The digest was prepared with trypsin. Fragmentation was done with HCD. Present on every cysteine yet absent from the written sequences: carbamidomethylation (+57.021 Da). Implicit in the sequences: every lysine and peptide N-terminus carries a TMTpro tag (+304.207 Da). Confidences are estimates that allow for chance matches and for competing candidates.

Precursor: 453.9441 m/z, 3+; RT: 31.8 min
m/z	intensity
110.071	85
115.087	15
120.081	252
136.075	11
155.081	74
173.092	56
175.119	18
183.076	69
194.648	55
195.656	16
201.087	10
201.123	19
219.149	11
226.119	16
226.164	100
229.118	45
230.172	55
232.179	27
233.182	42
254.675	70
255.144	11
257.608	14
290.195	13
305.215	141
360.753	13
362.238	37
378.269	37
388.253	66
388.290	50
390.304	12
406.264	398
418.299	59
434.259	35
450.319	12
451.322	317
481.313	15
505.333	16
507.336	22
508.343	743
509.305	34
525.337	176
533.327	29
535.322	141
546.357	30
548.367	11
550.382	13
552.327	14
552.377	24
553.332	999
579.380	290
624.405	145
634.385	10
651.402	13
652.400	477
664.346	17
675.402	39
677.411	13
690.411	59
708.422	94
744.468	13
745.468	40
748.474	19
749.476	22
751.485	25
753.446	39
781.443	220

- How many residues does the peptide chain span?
  The peptide has 7 residues.

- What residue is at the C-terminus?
  Residue: lysine (K).

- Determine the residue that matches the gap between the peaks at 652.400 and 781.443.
  Delta = 129.043; match: glutamate (E) (residue mass 129.043).

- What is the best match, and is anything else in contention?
  TFVEAGK [very high, 98%]

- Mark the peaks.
  553.332 b2
508.343 y2
652.400 b3
406.264 b1
451.322 y1
579.380 y3
120.081 imm F
781.443 b4
525.337 a2
624.405 a3
535.322 b2-H2O
305.215 cleaved tag
226.164 y1 2+
708.422 y4
254.675 y2 2+
183.076 internal-EA-H2O
690.411 y4-H2O
173.092 internal-EA-CO
229.118 internal-VE
753.446 a4
378.269 a1
201.123 internal-VE-CO
290.195 y3 2+
201.087 internal-EA
634.385 b3-H2O